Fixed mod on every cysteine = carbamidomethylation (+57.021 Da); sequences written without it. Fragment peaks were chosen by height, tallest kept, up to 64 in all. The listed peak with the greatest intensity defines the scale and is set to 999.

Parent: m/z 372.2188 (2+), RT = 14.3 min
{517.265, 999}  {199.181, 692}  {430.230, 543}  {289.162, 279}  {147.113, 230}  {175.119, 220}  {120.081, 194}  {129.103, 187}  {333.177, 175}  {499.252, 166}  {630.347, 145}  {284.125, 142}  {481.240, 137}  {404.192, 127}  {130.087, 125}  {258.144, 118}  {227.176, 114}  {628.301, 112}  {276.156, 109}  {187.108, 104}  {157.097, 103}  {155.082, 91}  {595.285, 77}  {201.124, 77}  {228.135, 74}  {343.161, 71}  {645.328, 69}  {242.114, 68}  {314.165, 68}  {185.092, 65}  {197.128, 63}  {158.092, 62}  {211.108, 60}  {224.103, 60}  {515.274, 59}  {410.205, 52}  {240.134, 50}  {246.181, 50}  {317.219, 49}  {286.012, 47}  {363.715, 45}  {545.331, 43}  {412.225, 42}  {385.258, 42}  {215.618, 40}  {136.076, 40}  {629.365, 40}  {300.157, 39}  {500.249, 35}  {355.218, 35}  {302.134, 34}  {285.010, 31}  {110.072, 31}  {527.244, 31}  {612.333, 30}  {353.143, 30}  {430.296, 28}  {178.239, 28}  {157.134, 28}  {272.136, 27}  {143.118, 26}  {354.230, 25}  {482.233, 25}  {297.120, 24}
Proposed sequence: LISPGEK
Confidence: near certain, 99%
Modified residues: none; Calculated monoisotopic mass: 742.4225 Da; Precursor error: +0.7 ppm; Explained intensity: 61%; Backbone bonds with an ion: 6 of 6; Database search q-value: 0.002; Cleavage: one end was not made by the enzyme
Assigned peaks: 147.113 (y1), 276.156 (y2), 333.177 (y3), 430.230 (y4), 215.618 (y4 2+), 517.265 (y5), 630.347 (y6), 227.176 (b2), 129.103 (y1-H2O), 130.087 (y1-NH3), 258.144 (y2-H2O), 412.225 (y4-H2O), 499.252 (y5-H2O), 612.333 (y6-H2O), 199.181 (a2), 155.082 (int(PG)), 157.097 (int(SP-CO)), 185.092 (int(SP)), 201.124 (int(IS)), 224.103 (int(SPG-H2O)), 242.114 (int(SPG)), 284.125 (int(PGE))

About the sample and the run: Source organism: Moorella thermoacetica ATCC 39073. Digestion of the proteins employed trypsin. Precursors were fragmented using HCD; instrument: Orbitrap Fusion Lumos.